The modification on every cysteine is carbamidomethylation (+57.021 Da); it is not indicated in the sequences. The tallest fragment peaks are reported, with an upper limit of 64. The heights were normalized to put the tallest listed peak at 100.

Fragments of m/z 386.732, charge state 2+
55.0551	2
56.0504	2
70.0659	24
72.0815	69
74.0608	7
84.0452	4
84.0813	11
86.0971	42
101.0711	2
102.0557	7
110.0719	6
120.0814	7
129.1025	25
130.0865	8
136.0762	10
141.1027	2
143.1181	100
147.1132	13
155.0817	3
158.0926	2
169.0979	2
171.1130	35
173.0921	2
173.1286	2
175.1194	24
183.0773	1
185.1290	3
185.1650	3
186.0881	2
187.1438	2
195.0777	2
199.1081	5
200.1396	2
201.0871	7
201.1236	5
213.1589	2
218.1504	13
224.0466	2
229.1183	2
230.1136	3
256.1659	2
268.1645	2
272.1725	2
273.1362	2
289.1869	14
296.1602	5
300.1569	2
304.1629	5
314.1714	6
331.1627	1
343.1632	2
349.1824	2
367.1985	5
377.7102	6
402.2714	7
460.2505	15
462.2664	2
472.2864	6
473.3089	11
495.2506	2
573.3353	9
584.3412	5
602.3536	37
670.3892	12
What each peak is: y1+ 147.1132, y2+ 218.1504, y3+ 289.1869, y4+ 402.2714, y5+ 473.3089, y6+ 602.3536, b2+ 171.1130, b3+ 300.1569, y1-H2O+ 129.1025, y1-NH3+ 130.0865, y2-H2O+ 200.1396, y2-NH3+ 201.1236, y6-H2O+ 584.3412, a2+ 143.1181, internal-EA-CO 173.0921, internal-EA-H2O 183.0773, internal-AL 185.1290, internal-EA 201.0871, internal-VE 229.1183, internal-ALA 256.1659, internal-EAL-H2O 296.1602, internal-EAL 314.1714, immonium V 72.0815, immonium E-H2O 84.0452, immonium K-NH3 84.0813, immonium L/I 86.0971, immonium E 102.0557
Likeliest peptide: AVEALAAK
Confidence: very high
Also possible: -
Chemical formula: C34H61N9O11; Backbone bonds with an ion: 6 of 7; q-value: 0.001; Measured neutral mass: 771.449 Da; Order not shown by the fragments: A1-V2

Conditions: Source organism: Verticillium dahliae JR2. Recorded for this sample: strain: JR2; material: mycelium; medium: simulated xylem medium; time: 2 days; extract: GFP pull-down eluate. Proteins were subjected to digestion with trypsin. Instrument | Q Exactive HF. Peaks come from MaxQuant's processed lists, in which most multiply charged fragments are given as 1+.